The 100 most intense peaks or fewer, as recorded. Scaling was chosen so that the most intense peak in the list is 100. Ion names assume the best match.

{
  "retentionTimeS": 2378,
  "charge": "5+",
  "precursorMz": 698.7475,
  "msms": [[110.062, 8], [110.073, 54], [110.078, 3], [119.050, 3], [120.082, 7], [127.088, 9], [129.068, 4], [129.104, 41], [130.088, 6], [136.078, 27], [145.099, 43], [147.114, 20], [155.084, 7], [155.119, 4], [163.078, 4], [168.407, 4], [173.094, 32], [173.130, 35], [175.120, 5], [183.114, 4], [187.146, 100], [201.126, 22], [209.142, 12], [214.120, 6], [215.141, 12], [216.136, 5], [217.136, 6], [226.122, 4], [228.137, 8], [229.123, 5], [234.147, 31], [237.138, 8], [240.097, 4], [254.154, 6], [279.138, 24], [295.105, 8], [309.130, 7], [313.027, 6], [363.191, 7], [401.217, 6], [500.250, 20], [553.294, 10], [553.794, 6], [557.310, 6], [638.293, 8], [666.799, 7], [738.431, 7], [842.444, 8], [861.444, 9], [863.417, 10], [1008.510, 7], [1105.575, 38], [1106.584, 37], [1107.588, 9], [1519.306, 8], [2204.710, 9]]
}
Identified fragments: y1+ 147.114 | y2+ 234.147 | y3+ 363.191 | y4+ 500.250 | y7+ 861.444 | y8+ 1008.510 | y9+ 1105.575 | y9++ 553.294 | y1-H2O+ 129.104 | y1-NH3+ 130.088 | y2-H2O+ 216.136 | y3-H2O++ 173.094 | immonium H 110.073 | immonium F 120.082 | immonium Y 136.078 | y9++ iso1 553.794 | y9+ iso1 1106.584 | y9+ iso2 1107.588
Leading candidate: QC(cam)LKKNSKERPTYPELM(ox)QHPFFTLHESK
Confidence in the match: 90%
Alternative assignments: none
Mods: carbamidomethylation on C2 and oxidation on M17
Molecular formula: C155H241N43O45S2
Error: -9.2 ppm
Cleavages seen: 7 of 27
Protein match: Dual specificity mitogen-activated protein kinase kinase 6 (MAP2K6, P52564)
Taxon: Homo sapiens
Order taken from the database: Q1-H19, F22-L24

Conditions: In terms of species, the sample is from Homo sapiens. Fragmentation was done with HCD.